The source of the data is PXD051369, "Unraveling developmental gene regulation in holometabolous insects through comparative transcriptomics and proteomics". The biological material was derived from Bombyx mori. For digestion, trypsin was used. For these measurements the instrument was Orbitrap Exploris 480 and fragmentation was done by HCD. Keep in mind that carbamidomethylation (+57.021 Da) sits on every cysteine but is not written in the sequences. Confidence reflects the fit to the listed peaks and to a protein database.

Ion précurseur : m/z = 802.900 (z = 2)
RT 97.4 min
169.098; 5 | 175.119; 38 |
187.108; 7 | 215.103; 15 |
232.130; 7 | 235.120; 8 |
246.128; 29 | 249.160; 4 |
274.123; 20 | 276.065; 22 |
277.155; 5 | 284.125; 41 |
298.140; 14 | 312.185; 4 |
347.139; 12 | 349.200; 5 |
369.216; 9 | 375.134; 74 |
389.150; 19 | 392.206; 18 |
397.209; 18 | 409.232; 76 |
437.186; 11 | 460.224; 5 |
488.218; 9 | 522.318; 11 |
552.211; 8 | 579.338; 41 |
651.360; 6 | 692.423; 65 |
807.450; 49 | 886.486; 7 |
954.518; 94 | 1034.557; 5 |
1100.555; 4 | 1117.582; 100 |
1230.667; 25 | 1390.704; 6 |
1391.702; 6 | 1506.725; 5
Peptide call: VDCLYFDLGLPHR [very strong]
Measured neutral mass: 1603.785 Da
Order not shown by the fragments: V1-D2, P11-H12
Annotated peaks:
175.119	y1
409.232	y3
522.318	y4
579.338	y5
692.423	y6
807.450	y7
954.518	y8
1117.582	y9
1230.667	y10
1390.704	y11
215.103	b2
375.134	b3
488.218	b4
392.206	y3-NH3
1100.555	y9-NH3
187.108	a2
347.139	a3
460.224	a4
235.120	internal PH
246.128	internal CL-CO
249.160	internal LY-CO
274.123	internal CL
276.065	internal DC
277.155	internal LY
389.150	internal DCL
437.186	internal CLY
552.211	internal DCLY
1391.702	y11 M+1